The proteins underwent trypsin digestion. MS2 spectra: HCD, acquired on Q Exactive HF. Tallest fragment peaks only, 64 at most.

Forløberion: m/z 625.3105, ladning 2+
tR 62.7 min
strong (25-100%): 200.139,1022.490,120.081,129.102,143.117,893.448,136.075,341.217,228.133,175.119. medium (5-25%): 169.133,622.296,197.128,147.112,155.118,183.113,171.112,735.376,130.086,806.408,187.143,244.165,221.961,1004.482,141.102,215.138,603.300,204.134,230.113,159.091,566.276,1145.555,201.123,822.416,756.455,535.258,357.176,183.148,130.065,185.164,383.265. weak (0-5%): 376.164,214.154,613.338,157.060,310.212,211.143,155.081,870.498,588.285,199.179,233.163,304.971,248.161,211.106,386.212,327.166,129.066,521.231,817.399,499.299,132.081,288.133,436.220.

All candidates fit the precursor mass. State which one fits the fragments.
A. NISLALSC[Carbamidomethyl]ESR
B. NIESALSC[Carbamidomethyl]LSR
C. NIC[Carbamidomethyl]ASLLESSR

B
Series b and y, matched ions: 3 for A, 9 for B and 3 for C.

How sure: very high
Assignments:
- 175.119: y1
- 535.258: y4
- 622.296: y5
- 735.376: y6
- 806.408: y7
- 893.448: y8
- 1022.490: y9
- 228.133: b2
- 357.176: b3
- 1004.482: y9-18
- 211.106: b2-17
- 200.139: a2